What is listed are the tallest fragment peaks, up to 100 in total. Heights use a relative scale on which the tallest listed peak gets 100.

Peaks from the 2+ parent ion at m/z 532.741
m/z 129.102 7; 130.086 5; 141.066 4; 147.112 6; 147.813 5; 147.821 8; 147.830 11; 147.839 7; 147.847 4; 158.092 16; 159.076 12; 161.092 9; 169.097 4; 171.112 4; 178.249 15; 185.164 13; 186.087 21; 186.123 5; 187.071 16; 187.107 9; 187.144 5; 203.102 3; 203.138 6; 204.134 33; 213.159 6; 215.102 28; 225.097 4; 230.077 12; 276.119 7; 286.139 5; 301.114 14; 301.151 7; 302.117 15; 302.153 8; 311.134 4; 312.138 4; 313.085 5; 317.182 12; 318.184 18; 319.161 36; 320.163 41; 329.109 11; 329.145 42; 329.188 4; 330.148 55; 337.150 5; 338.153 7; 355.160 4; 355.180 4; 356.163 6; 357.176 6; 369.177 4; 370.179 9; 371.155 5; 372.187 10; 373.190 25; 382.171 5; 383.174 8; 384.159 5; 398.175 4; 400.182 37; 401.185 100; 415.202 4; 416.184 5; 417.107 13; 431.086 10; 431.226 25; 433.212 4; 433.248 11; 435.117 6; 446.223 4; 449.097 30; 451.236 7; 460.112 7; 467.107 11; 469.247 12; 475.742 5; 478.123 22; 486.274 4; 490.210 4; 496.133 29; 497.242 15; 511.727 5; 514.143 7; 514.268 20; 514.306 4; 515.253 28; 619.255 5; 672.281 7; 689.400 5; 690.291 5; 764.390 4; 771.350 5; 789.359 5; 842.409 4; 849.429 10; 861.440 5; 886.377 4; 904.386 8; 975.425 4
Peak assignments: 161.09 y2+ +AA; 276.12 y3+ +D; 446.22 y5+ +AV; 187.07 b2+ +GE; 490.21 b5+ +TTT; 619.26 b6+ +E; 690.29 b7+ +A; 789.36 b8+ +V; 904.39 b9+ +D; 975.43 b10+ +A; 357.18 y4-H2O+; 371.16 b4-H2O+; 672.28 b7-H2O+; 771.35 b8-H2O+; 886.38 b9-H2O+; 159.08 a2+
Best candidate: GETTTEAVDAA, fairly high, 90%
Mods: none | Formula: C42H69N11O21 | Monoisotopic mass: 1063.4669 Da | Share of listed intensity explained: 9% | Protein: Immunoglobulin G-binding protein G (spg, P06654) | Species: Streptococcus sp. | Measured neutral mass: 1063.467 Da | Residues whose order the peaks leave open: G1-E2

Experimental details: The sample comes from Homo sapiens. Enzyme used for proteolysis: trypsin. For these measurements the instrument was Orbitrap Fusion Lumos and fragmentation was done by HCD.